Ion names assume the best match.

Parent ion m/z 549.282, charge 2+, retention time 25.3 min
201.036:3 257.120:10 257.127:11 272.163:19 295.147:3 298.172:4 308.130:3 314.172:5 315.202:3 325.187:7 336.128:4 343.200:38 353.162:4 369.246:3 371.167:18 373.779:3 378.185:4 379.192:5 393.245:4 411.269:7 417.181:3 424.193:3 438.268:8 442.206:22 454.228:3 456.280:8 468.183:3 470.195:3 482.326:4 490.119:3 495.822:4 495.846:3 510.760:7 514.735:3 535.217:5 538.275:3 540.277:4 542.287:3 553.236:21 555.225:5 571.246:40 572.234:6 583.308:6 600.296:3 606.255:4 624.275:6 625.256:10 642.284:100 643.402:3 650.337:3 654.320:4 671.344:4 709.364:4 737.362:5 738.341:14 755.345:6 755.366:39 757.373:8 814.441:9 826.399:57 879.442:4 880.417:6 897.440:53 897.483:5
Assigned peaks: 257.127 is y2; 371.167 is y3; 442.206 is y4; 571.246 is y5; 642.284 is y6; 755.366 is y7; 378.185 is y7^2+; 826.399 is y8; 897.440 is y9; 272.163 is b3; 343.200 is b4; 456.280 is b5; 353.162 is y3-H2O; 424.193 is y4-H2O; 553.236 is y5-H2O; 624.275 is y6-H2O; 625.256 is y6-NH3; 737.362 is y7-H2O; 738.341 is y7-NH3; 879.442 is y9-H2O; 880.417 is y9-NH3; 325.187 is b4-H2O; 438.268 is b5-H2O; 315.202 is a4; 540.277 is parent-H2O^2+; 314.172 is int. LAE; 369.246 is int. LAAL
Assignment: SLAALAEANTH [high, 99%]
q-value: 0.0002
Protein's organism: Caulobacter vibrioides
Precursor neutral mass: 1096.549 Da
Order taken from the database: S1-L2, T10-H11

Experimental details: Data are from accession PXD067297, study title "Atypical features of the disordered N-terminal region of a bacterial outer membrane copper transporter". The sample was sourced from Caulobacter vibrioides NA1000. Sample conditions: strain: NA1000; medium: PYE. Peptides were generated by digestion with trypsin. Instrument used: timsTOF Pro.